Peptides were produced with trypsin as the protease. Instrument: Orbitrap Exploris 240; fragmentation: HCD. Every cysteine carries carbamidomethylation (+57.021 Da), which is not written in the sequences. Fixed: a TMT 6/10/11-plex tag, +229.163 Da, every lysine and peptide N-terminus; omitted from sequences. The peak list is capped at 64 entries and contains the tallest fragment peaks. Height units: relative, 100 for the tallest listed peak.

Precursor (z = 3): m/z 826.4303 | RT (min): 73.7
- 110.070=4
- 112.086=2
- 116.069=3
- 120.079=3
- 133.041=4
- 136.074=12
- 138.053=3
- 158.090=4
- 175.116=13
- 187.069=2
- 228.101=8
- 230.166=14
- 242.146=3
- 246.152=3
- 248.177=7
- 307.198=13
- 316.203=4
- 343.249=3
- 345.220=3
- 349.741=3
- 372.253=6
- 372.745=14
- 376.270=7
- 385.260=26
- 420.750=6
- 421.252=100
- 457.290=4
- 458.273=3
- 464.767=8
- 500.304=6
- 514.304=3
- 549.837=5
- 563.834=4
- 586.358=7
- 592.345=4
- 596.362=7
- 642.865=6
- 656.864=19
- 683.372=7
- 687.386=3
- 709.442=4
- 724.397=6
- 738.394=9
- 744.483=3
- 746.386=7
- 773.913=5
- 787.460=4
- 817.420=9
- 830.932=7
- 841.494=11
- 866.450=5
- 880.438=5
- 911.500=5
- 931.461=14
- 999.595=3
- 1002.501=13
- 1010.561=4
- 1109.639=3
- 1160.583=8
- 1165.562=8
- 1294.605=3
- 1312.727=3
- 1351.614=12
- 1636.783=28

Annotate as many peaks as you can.
421.25 [b5^2], 1636.78 [y15], 656.86 [b10^2], 931.46 [y8], 230.17 [cleaved tag], 307.20 [b3^2], 175.12 [y1], 1002.50 [y9], 1351.61 [y12], 136.07 [imm(Y)], 841.49 [b5], 817.42 [y7], 738.39 [b11^2], 1165.56 [y10], 464.77 [b6^2], 830.93 [b13^2], 596.36 [b3-17], 586.36 [y5], 746.39 [y6], 773.91 [b12^2], 866.45 [b14^2], 911.50 [b6-17], 133.04 [imm(C(cam))], 592.35 [b9^2], 709.44 [b4-17], 1010.56 [b7-17], 457.29 [b2], 158.09 [y1-17], 563.83 [b8^2], 343.25 [b1], 514.30 [b7^2], 345.22 [y3], 1294.61 [y11], 242.15 [internal LQ], 246.15 [y2], 1312.73 [b10], 1109.64 [b8-17], 112.09 [imm(R-17)], 187.07 [internal GE]

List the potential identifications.
LNRLN(deam)SVVGEYANACLQVAR, 0.98